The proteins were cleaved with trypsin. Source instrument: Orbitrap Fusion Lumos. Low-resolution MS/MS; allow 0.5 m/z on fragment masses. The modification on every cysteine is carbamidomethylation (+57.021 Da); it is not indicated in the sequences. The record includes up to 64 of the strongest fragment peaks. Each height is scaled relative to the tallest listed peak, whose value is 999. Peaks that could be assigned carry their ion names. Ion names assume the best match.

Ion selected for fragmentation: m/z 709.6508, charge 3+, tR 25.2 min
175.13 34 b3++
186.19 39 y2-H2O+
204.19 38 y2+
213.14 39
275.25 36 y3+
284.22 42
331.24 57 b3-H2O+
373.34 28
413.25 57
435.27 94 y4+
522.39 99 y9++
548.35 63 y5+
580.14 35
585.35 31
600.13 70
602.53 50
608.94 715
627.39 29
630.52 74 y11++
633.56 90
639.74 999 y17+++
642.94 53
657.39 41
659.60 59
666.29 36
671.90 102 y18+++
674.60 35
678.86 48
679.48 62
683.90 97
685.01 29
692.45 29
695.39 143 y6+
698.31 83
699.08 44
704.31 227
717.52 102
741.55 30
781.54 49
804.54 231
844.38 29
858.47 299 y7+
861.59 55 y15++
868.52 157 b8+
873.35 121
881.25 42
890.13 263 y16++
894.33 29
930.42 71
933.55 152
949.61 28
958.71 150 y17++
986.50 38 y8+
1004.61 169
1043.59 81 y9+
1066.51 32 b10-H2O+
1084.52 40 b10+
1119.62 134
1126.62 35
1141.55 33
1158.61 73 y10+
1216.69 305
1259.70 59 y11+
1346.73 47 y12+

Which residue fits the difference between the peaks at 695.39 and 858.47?
The spacing of 163.08 matches tyrosine (Y), whose residue mass is 163.06.

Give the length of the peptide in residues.
19 amino acid residues.

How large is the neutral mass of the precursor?
(m/z − 1.00728) × 3 = 2125.931 Da.

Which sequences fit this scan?
- NPHGCNTSTDGKYFICAGK	99%

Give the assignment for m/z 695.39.
Assignment for m/z 695.39: y6+, i.e. the last 6 residues (FICAGK), charge 1+.

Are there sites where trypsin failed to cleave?
Missed sites: 1, after K12.

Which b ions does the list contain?
b3, b8 and b10.

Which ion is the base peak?
The m/z 639.74 peak is y17+++, meaning the last 17 residues (HGCNTSTDGKYFICAGK), charge 3+.